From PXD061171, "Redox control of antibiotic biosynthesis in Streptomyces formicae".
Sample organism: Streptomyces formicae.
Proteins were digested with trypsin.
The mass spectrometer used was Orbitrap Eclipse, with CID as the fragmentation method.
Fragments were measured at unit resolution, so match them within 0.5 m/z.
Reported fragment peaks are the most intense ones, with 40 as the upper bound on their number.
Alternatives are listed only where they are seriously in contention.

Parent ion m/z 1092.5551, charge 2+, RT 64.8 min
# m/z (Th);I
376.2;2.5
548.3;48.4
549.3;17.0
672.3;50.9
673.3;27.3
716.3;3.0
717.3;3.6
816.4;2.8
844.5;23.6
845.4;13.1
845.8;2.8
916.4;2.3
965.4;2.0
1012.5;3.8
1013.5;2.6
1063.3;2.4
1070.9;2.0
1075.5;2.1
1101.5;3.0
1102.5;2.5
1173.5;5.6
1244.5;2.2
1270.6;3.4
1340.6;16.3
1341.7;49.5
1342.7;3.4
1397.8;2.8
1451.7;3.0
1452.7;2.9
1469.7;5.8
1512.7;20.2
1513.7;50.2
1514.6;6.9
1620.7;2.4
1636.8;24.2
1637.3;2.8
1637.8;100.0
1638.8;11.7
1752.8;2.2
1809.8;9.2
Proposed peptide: (+304.21)-AGDPAQPAAWQDPAELSR
Est. probability: 0.99
Other candidates: none
Modified residues: a TMTpro tag on the N-terminus
Monoisotopic mass: 2183.0932 Da
Explained intensity: 51%
Bond coverage: 9 of 17
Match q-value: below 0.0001
Protein: Glycoside hydrolase (KY5_1385c, A0A291Q4G2)
Organism: Streptomyces formicae
Precursor neutral mass: 2183.096 Da
Order not fixed by the main ion series: G2-D3, P4-A5, P7-A8, W10-Q11, P13-E15, L16-R18
Annotation:
376.2,b1
548.3,b3
549.3,b3 M+1
672.3,y6
673.3,y6 M+1
716.3,b5
816.4,a6
844.5,b6
845.4,b6 M+1
1012.5,b8
1013.5,b8 M+1
1101.5,y9
1102.5,y9 M+1
1340.6,y12
1397.8,b11
1451.7,y13-NH3
1452.7,y13-NH3 M+1
1512.7,b12
1636.8,y15
1809.8,b15